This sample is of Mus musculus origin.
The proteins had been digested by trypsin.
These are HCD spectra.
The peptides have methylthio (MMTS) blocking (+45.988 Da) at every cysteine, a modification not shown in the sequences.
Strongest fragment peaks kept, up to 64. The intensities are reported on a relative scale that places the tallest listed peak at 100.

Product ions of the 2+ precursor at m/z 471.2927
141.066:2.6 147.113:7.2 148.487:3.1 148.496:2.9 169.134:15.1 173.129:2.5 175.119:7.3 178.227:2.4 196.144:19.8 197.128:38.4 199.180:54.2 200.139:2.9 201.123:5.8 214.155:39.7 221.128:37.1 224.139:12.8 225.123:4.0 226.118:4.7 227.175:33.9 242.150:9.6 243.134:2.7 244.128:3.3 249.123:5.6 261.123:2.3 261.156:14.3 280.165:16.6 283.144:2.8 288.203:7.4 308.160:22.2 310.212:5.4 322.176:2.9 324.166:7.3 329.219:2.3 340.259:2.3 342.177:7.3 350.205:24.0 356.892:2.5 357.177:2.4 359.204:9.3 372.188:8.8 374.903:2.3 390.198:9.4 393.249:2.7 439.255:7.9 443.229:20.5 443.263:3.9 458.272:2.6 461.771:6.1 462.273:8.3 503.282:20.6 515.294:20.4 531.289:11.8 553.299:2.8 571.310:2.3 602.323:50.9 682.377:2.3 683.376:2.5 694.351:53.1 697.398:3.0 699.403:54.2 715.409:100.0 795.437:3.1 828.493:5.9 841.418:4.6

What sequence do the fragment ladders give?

Converting the precursor at m/z 471.2927 (2+) to neutral mass gives 940.571 Da.

y ladder as read from the C-terminus, with water plus a proton (19.018) as the base:
y1 175.119: +156.101 = R
y3 359.204: +184.085 = a gap that may be P + S (this step gives no order)
y4 458.272: +99.068 = V
y5 515.294: +57.022 = G
y6 602.323: +87.029 = S
y7 715.409: +113.086 = L/I
y8 828.493: +113.084 = L/I
The last y ion falls 113.09 short of MH+, which corresponds to L/I

From the N-terminus, the b series, with one proton (1.007) as its origin:
b2 227.175: +226.168 = a gap consistent with L/I + L/I
b3 340.259: +113.084 = L/I

Putting the steps together: LLLSGV[184.085]R. This is not a full sequence. Mass does not tell L from I, so L stands for either.

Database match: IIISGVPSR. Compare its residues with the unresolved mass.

PS weighs 184.085, for the gap of 184.085.
Its calculated mass is 940.571 Da, and the precursor gives 940.571.

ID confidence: very high
Peak assignments: 175.119 -> y1+; 359.204 -> y3+; 458.272 -> y4+; 515.294 -> y5+; 602.323 -> y6+; 715.409 -> y7+; 828.493 -> y8+; 227.175 -> b2+; 340.259 -> b3+; 342.177 -> y3-NH3+; 221.128 -> y4-NH3++; 697.398 -> y7-H2O+; 199.180 -> a2+; 226.118 -> internal SGV-H2O; 244.128 -> internal SGV